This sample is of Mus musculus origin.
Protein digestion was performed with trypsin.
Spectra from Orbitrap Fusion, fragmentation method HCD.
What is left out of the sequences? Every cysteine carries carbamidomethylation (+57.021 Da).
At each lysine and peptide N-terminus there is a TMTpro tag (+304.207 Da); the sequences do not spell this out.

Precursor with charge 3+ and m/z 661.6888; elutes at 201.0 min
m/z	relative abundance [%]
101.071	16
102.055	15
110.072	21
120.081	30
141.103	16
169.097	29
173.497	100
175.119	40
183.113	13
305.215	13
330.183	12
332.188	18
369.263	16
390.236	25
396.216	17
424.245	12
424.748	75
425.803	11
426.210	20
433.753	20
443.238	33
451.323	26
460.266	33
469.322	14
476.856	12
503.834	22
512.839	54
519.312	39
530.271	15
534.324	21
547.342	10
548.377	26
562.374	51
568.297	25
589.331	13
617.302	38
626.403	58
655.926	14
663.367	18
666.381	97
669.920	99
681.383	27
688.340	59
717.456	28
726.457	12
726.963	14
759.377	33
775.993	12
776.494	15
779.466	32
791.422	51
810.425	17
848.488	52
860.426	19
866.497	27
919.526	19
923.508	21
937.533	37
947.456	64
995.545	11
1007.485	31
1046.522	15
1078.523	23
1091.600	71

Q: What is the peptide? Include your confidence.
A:
1. DVFLSAVSTAASSPGNR, very strong

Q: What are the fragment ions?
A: 120.081 = immonium F; 175.119 = y1; 305.215 = cleaved tag; 426.210 = y4-NH3; 443.238 = y4; 519.312 = b2; 530.271 = y5; 617.302 = y6; 666.381 = b3; 688.340 = y7; 759.377 = y8; 779.466 = b4; 848.488 = b5-H2O; 860.426 = y9; 866.497 = b5; 919.526 = b6-H2O; 937.533 = b6; 947.456 = y10; 1046.522 = y11
Likely co-fragmented peptide: TQEQLASEMAELTAR/3 at m/z 661.34, with 534.324 = b2; 589.331 = y5; 663.367 = b3; 791.422 = b4; 1007.485 = y9; 1078.523 = y10